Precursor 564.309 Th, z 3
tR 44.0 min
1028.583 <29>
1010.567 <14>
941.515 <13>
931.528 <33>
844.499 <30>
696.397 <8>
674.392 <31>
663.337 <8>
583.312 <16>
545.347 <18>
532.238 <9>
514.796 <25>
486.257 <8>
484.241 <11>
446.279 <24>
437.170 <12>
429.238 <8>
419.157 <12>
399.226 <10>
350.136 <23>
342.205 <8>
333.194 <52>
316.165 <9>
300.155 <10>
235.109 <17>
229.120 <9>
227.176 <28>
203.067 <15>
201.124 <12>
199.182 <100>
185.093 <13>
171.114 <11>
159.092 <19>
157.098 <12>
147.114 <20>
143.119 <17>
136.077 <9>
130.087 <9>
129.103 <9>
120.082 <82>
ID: LISDFSPSGLEVIWK
Confidence: very strong, 99%
Modified residues: none
Chemical formula: C80H123N17O23
Theoretical neutral mass: 1689.8978 Da
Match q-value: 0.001
Precursor neutral mass: 1689.905 Da
Specificity: one end was not made by the enzyme
Stretches of unproven order: S3-D4, F5-S6, G9-L10
Annotated peaks:
imm. F	120.082
y1-H2O	129.103
y1-NH3	130.087
int(GL-CO)	143.119
y1	147.114
int(SP-CO)	157.098
imm. W	159.092
int(GL)	171.114
int(SP)	185.093
a2	199.182
int(IS)	201.124
int(SD)	203.067
b2	227.176
int(EV)	229.120
int(FS)	235.109
int(GLE)	300.155
y2-NH3	316.165
y2	333.194
int(LEV)	342.205
int(SDF)	350.136
int(GLEV)	399.226
b4	429.238
int(SDFS)	437.170
y3	446.279
int(PSGLE)	484.241
y9 2+	514.796
y4	545.347
int(PSGLEV)	583.312
b6	663.337
y5	674.392
y7	844.499
y8	931.528
y9-H2O	1010.567
y9	1028.583

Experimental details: Origin (species): Equus caballus. Conditions of this sample: material: airway mucus from bronchoalveolar lavage fluid; extract: Alcian Blue precipitated mucus pellet, FASP tryptic digest. Proteolytic enzyme: trypsin. The measurements used Q Exactive HF as the mass spectrometer and HCD for fragmentation.